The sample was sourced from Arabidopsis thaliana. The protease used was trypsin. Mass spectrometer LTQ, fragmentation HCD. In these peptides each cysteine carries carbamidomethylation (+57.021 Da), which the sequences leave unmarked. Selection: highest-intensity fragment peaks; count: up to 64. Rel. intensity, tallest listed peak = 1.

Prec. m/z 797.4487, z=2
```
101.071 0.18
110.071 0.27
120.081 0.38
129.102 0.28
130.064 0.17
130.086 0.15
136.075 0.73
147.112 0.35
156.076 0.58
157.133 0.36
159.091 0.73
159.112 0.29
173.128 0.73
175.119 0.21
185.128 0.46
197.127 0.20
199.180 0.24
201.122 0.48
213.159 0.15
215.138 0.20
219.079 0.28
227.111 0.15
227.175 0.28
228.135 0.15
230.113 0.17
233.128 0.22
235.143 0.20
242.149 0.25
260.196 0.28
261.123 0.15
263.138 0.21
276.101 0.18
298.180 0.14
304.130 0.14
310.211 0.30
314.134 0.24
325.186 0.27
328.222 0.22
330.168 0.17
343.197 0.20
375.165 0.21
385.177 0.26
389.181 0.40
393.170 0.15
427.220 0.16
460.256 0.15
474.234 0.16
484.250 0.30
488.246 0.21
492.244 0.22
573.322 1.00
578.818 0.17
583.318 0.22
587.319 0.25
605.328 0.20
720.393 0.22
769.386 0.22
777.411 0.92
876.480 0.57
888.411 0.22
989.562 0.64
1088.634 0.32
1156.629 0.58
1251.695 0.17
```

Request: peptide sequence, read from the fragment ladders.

Precursor record: m/z 797.4487 | charge 2+ | neutral mass 1592.883 Da.

y ions, from the C-terminus, starting at water plus a proton (19.018):
y1 147.112: +128.094 = K
y2 260.196: +113.084 = L/I
y(n) 573.322: +313.126 = an open gap
y(n) 720.393: +147.071 = F
y(n) 777.411: +57.018 = G
y(n) 876.480: +99.069 = V
y(n) 989.562: +113.082 = L/I
y(n) 1088.634: +99.072 = V
y(n) 1251.695: +163.061 = Y
Difference between MH+ and the last y ion: 342.20 = tentatively R + W, order unknown

Here is the b series, read from the N-terminus and starting from a proton (1.007):
b2 185.128: +184.121 = tentatively A + L/I, order unknown
b3 242.149: +57.021 = G
b4 343.197: +101.048 = T
b6 605.328: +262.131 = tentatively V + Y, order unknown

These singly charged ions give only part of the sequence: <gap 184.121>GTYVLVGF<gap 313.126>LK. L is written for L/I.

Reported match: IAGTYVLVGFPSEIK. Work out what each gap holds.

184.121 = IA (calculated 184.121)
313.126 = PSE (calculated 313.127)
The whole peptide comes to 1592.881 Da, against 1592.883 measured.

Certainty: 99%
Peak labels:
573.322,y5
777.411,y7
136.075,Y immonium
989.562,y9
876.480,y8
185.128,b2
389.181,int. GFPS
120.081,F immonium
157.133,a2
147.112,y1
1088.634,y10
129.102,y1-H2O
260.196,y2
325.186,b4-H2O
242.149,b3
587.319,b6-H2O
314.134,int. PSE
720.393,y6
488.246,b5-H2O
263.138,int. YV
235.143,int. YV-CO
343.197,b4
605.328,b6
230.113,int. AGT
1251.695,y11
427.220,int. PSEI
213.159,int. VL
130.086,y1-NH3